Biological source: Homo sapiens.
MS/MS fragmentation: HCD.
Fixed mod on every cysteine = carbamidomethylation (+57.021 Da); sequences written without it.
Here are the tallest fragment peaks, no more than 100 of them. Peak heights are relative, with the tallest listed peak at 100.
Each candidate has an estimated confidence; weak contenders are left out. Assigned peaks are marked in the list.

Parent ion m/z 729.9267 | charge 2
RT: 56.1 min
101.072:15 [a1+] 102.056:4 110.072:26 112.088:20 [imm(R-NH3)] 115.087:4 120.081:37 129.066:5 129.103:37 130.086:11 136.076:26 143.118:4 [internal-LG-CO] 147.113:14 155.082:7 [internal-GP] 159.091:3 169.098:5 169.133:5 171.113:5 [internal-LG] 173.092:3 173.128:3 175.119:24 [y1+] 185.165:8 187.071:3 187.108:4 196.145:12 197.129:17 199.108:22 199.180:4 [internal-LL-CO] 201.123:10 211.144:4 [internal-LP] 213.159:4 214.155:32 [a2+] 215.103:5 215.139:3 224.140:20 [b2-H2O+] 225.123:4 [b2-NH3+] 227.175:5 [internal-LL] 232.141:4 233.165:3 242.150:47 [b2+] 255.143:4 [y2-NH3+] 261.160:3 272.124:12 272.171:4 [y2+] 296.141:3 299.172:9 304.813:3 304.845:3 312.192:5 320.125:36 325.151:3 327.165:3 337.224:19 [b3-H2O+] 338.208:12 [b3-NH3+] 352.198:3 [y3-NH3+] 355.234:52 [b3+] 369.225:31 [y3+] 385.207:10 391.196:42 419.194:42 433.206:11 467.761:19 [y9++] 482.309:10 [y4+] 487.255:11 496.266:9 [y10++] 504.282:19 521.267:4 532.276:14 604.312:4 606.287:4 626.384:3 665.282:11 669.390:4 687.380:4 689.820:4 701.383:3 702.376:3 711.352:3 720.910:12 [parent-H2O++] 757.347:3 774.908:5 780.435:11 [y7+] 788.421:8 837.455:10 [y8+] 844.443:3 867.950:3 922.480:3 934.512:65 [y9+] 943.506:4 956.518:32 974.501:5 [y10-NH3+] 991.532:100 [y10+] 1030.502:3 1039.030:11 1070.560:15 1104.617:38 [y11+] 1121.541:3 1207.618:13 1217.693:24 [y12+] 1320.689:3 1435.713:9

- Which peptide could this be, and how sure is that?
  * QLLLGPGPSNLPPR (99%)

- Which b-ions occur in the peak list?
  b2 and b3.